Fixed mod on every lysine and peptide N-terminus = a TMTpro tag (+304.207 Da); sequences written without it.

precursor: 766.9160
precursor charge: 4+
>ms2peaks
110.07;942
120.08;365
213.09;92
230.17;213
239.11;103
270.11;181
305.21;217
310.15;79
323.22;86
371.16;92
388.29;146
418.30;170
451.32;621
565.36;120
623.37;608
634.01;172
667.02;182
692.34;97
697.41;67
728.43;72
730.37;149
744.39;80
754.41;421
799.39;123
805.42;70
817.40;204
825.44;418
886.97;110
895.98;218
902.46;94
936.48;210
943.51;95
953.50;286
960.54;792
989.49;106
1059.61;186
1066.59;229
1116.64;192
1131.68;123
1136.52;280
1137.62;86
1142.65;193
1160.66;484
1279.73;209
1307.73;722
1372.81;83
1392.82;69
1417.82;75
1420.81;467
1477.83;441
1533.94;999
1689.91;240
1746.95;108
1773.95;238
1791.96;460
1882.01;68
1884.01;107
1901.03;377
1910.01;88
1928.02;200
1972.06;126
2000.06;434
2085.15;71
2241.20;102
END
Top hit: RLAAEDVTFIGPDTHAIQAMGDK, 99%
Calculated monoisotopic mass: 3063.6309 Da | Matched intensity: 63% | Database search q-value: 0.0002 | Observed mass: 3063.635 Da
Marked peaks:
Imm-H 110.07
Imm-F 120.08
PD internal 213.09
TH internal 239.11
GPD internal 270.11
tag ion 305.21
THA internal 310.15
b3++ 323.22
GPDT internal 371.16
y1 451.32
y3 623.37
b16+++ 667.02
y4 754.41
y5 825.44
b14-H2O++ 886.97
b14++ 895.98
y6-NH3 936.48
b6-NH3 943.51
y6 953.50
b6 960.54
b7 1059.61
y7 1066.59
y8 1137.62
b8-H2O 1142.65
b8 1160.66
a9 1279.73
b9 1307.73
a10 1392.82
b10 1420.81
b11 1477.83
b13 1689.91
b15-H2O 1910.01
b15 1928.02

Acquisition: The sample was taken from Mus musculus. The protein sample was treated with trypsin for digestion. Acquired on Orbitrap Fusion Lumos.